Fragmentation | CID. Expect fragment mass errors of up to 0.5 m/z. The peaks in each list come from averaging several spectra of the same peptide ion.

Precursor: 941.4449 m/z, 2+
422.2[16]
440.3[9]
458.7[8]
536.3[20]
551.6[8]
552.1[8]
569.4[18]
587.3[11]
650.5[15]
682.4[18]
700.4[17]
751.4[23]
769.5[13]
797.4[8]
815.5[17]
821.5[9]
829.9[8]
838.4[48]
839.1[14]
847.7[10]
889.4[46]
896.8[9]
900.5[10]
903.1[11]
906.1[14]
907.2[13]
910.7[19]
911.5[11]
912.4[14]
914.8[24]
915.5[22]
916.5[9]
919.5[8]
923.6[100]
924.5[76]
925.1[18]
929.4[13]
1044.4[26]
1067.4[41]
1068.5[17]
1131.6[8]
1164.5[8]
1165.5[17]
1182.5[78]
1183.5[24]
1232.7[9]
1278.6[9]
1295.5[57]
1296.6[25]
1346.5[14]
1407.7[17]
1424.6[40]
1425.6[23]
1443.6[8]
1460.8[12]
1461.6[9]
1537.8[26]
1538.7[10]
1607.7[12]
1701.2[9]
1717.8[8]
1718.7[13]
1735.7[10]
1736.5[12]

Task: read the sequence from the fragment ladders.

The precursor ion (m/z 941.4449, charge 2+) has a neutral mass of 1880.875 Da.

Stepping through the y ions from the C-terminus, beginning from water plus a proton (19.018):
y 422.2: +403.2 = a gap of unknown composition
y 536.3: +114.1 = N
y 751.4: +215.1 = a gap (could be K/Q + S, or N + T, in either order)
y 838.4: +87.0 = S
y 1067.4: +229.0 = a gap (could be D + N, or K/Q + T, in either order)
y 1182.5: +115.1 = D
y 1295.5: +113.0 = L/I
y 1424.6: +129.1 = E
y 1537.8: +113.2 = L/I
Last y ion to whole peptide (MH+): 344.1 = a gap of unknown composition

Beginning at a proton (1.007), read the b ions from the N-terminus:
b 587.3: +586.3 = a gap of unknown composition
b 700.4: +113.1 = L/I
b 815.5: +115.1 = D
b 929.4: +113.9 = N
b 1044.4: +115.0 = D
b 1131.6: +87.2 = S
b 1232.7: +101.1 = T
b 1346.5: +113.8 = N
b 1607.7: +261.2 = a gap (could be F + N, or M(+15.99) + N, in either order)
b 1735.7: +128.0 = K/Q
MH+ minus water minus the last b ion: 128.2 = K/Q

b 1607.7 plus y 422.2 differs from the neutral mass plus two protons by 147.0 = F

Sequence with mass gaps: [344.1]LELDNDSTNNF(K/Q)(K/Q). L is written for L/I.

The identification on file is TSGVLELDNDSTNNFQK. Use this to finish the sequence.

The gap of 344.1 is TSGV, calculated 344.170.
Whole peptide: calculated 1880.875 Da, measured 1880.875.

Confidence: 0.99
Fragment ions: y3 (422.2) | b5-H2O (440.3) | y4 (536.3) | b6 (587.3) | b7-H2O (682.4) | b7 (700.4) | y6 (751.4) | y13^2+ (769.5) | b8-H2O (797.4) | b8 (815.5) | y7 (838.4) | y15^2+ (847.7) | b9-NH3 (912.4) | b9 (929.4) | b10 (1044.4) | y9 (1067.4) | y9 M+1 (1068.5) | b11 (1131.6) | y10-H2O (1164.5) | y10-NH3 (1165.5) | y10 (1182.5) | y10 M+1 (1183.5) | b12 (1232.7) | y11-NH3 (1278.6) | y11 (1295.5) | y11 M+1 (1296.6) | b13 (1346.5) | y12 (1424.6) | y12 M+1 (1425.6) | b14-NH3 (1443.6) | y13 (1537.8) | y13 M+1 (1538.7) | b15 (1607.7) | b16-H2O (1717.8) | b16-NH3 (1718.7) | b16 (1735.7) | b16 M+1 (1736.5)